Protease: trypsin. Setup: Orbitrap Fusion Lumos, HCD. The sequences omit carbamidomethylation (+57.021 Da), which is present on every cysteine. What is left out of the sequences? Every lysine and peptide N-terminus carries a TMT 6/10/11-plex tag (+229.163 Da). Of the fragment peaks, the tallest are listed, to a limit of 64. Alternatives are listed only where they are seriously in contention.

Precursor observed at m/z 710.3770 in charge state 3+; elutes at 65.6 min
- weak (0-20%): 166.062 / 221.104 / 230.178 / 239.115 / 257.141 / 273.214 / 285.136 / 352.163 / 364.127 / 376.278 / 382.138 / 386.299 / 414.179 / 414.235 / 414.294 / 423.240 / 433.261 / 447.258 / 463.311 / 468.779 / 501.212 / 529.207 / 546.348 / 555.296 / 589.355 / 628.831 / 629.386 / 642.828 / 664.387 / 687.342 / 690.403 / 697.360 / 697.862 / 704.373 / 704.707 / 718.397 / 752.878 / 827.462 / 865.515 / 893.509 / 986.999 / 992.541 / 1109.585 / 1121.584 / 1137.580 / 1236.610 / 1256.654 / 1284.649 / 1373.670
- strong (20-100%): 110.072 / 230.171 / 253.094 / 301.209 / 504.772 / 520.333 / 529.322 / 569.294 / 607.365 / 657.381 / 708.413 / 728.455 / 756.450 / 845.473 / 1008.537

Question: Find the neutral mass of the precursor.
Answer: From (m/z − 1.00728) × 3 we get 2128.109 Da.

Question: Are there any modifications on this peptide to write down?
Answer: The answer is no.

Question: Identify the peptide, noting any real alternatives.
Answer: AIDQVHDEFHTSGSK
How sure: near certain, 99%
Alternative assignments: n/a

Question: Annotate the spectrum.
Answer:
110.072  immonium H
221.104  int. HT-H2O
230.171  cleaved tag
239.115  int. HT
253.094  int. HD
257.141  int. FH-CO
273.214  a1
285.136  int. FH
301.209  b1
352.163  int. VHD
364.127  int. HDE-H2O
376.278  y1
382.138  int. HDE
386.299  a2
414.179  int. EFH
414.235  y6-H2O^2+
414.294  b2
423.240  y6^2+
447.258  b6^2+
463.311  y2
504.772  b7^2+
520.333  y3
529.207  int. HDEF
529.322  b3
569.294  b8^2+
589.355  y4-H2O
607.365  y4
629.386  a4
642.828  b9^2+
657.381  b4
687.342  y10^2+
690.403  y5-H2O
704.373  parent-H2O^3+
704.707  parent-NH3^3+
708.413  y5
728.455  a5
752.878  b11-H2O^2+
756.450  b5
827.462  y6-H2O
845.473  y6
865.515  a6
893.509  b6
992.541  y7
1008.537  b7
1109.585  a8
1121.584  y8
1137.580  b8
1236.610  y9
1256.654  a9
1284.649  b9
1373.670  y10

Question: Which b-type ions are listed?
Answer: b1, b2, b3, b4, b5, b6, b7, b8 and b9.

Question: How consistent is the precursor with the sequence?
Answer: Against the calculated m/z of 710.3724, the error is +6.4 ppm.

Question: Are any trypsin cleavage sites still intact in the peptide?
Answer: There are none.